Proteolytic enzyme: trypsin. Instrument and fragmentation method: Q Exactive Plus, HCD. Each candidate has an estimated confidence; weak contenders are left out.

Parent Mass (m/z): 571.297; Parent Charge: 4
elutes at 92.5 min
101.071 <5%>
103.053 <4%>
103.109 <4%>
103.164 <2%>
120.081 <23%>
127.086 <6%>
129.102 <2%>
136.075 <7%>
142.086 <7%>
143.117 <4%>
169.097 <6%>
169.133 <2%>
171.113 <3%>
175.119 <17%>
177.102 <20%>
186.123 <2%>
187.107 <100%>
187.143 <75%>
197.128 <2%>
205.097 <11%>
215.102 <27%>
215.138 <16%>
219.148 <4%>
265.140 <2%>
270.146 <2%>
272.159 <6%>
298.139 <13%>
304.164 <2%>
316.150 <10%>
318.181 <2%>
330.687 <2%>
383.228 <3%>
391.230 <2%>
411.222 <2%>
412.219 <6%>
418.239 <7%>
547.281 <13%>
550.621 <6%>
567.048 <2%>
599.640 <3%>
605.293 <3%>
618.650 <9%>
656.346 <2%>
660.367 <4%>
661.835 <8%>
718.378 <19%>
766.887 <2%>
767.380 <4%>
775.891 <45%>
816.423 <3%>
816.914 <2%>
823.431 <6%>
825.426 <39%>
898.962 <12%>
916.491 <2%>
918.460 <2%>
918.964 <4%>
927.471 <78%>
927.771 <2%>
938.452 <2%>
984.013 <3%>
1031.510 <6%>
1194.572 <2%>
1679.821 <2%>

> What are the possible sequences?
DVTLGFVDLLRDDYIEKDR
How sure: firm

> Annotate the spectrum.
175.119 y1+, 418.239 y3+, 547.281 y4+, 660.367 y5+, 330.687 y5++, 823.431 y6+, 412.219 y6++, 938.452 y7+, 605.293 y9++, 661.835 y10++, 718.378 y11++, 775.891 y12++, 825.426 y13++, 550.621 y13+++, 898.962 y14++, 599.640 y14+++, 927.471 y15++, 618.650 y15+++, 984.013 y16++, 656.346 y16+++, 215.102 b2+, 316.150 b3+, 265.140 y4-H2O++, 766.887 y12-H2O++, 767.380 y12-NH3++, 816.423 y13-H2O++, 816.914 y13-NH3++, 918.460 y15-H2O++, 918.964 y15-NH3++, 298.139 b3-H2O+, 411.222 b4-H2O+, 187.107 a2+, 143.117 int LG-CO, 171.113 int LG, 177.102 int GF-CO, 187.143 int TL-CO, 197.128 int TL-H2O, 205.097 int GF, 215.138 int TL, 272.159 int TLG, 304.164 int GFV, 318.181 int LGF, 120.081 F immonium, 136.075 Y immonium

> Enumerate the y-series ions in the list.
y1, y3, y4, y5, y6, y7, y9, y10, y11, y12, y13, y14, y15 and y16.